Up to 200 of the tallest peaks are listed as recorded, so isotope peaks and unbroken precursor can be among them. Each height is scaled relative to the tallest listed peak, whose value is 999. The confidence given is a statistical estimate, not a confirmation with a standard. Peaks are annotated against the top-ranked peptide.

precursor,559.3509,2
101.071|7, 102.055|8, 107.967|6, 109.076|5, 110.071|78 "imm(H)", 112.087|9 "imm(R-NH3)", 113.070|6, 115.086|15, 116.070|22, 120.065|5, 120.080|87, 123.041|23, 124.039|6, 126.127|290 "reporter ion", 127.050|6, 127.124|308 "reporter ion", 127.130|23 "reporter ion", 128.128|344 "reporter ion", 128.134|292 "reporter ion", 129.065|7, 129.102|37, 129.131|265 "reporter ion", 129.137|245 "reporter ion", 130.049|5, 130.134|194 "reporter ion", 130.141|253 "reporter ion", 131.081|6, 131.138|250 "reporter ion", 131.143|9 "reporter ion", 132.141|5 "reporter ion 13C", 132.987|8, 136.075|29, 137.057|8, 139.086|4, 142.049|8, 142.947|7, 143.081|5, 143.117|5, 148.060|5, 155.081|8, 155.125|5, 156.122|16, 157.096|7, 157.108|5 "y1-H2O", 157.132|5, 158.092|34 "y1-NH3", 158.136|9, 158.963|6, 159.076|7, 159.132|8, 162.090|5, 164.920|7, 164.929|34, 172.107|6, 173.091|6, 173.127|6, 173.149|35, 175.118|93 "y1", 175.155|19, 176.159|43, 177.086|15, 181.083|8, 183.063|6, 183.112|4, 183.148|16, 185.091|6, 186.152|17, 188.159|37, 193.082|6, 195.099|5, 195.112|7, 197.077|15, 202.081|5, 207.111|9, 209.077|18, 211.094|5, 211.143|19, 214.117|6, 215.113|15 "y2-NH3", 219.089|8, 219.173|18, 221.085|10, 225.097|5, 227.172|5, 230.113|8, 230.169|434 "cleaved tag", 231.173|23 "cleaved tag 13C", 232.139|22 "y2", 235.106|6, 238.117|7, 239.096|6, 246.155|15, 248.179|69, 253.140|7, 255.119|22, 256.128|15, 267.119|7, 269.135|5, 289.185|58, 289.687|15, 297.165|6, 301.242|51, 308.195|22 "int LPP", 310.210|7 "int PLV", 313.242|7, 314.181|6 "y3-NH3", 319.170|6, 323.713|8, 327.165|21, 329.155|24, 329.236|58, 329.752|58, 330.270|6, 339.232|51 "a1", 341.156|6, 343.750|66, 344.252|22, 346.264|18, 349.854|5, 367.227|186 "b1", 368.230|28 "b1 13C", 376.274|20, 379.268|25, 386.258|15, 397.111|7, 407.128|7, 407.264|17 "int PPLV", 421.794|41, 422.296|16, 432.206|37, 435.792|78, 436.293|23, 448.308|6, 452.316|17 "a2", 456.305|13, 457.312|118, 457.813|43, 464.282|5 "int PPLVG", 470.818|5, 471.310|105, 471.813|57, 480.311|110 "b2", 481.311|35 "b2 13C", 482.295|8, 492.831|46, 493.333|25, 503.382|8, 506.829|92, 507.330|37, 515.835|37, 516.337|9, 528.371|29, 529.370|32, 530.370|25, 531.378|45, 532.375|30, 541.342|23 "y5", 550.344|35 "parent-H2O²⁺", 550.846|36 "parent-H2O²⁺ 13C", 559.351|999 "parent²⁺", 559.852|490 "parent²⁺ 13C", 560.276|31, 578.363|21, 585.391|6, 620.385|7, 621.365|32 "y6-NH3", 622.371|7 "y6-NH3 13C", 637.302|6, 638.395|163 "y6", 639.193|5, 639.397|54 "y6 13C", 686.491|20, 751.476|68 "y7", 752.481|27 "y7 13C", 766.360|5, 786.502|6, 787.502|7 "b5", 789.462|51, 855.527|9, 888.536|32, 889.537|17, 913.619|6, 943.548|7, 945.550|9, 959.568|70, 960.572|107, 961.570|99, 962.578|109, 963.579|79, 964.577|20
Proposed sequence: (tmt)-HLPPLVGR
Match probability: 99%
PTMs: a TMT 6/10/11-plex tag on the N-terminus; Formula: C49[13C]4H89N14[15N]O11; Matched intensity: 64%; Protein match: Sideroflexin-3 (Sfxn3, Q91V61); Protein positions: 170-177; Organism: Mus musculus; Measured neutral mass: 1116.687 Da; Order not fixed by the main ion series: P4-L5

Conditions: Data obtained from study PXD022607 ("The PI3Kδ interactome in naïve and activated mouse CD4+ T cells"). Organism of origin: Mus musculus. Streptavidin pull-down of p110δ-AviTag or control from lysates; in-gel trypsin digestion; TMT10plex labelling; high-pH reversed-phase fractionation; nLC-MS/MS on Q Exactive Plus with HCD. Experimental condition: material: CD4+ T cell blasts; extract: streptavidin affinity purification; mixed: p110δ-AviTag vs control pull-down, unstimulated vs TCR-stimulated. Cleaved with trypsin. MS/MS on Q Exactive Plus, fragmentation by HCD.